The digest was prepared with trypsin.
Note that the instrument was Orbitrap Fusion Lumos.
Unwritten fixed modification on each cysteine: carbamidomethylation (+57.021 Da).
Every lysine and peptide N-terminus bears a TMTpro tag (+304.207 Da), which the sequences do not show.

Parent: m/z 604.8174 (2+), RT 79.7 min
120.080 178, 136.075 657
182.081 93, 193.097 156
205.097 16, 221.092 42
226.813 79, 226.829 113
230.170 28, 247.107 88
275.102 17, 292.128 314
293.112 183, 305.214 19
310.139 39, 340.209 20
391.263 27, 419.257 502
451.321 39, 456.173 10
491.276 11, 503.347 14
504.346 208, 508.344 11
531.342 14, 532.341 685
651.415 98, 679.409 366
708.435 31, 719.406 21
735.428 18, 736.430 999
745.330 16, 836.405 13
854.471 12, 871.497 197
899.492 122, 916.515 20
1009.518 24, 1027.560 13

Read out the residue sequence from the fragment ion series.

The precursor is at m/z 604.8174, its charge is 2+, and its neutral mass is 1207.620 Da.

b series | from N-terminus | start H+ (1.007):
b1 419.257: +418.250 = N with the terminal +304.21
b2 532.341: +113.084 = L/I
b3 679.409: +147.068 = F
b4 736.430: +57.021 = G
b5 899.492: +163.062 = Y
b6 1027.560: +128.068 = Q
From the last b ion to the whole peptide (MH+, less water): 163.06 = Y

The spectrum is assigned to NIFGYQY, calculated mass 1207.620 Da. Telling L from I takes more than these masses.

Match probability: 0.99
Peak identities: 736.430 = b4 | 532.341 = b2 | 136.075 = Y immonium | 419.257 = b1 | 679.409 = b3 | 292.128 = y2-H2O | 504.346 = a2 | 871.497 = a5 | 293.112 = y2-NH3 | 120.080 = F immonium | 193.097 = internal GY-CO | 899.492 = b5 | 651.415 = a3 | 182.081 = y1 | 221.092 = internal GY | 310.139 = y2 | 708.435 = a4 | 391.263 = a1 | 719.406 = b4-NH3 | 305.214 = intact tag | 205.097 = internal FG | 1027.560 = b6 | 456.173 = y3-NH3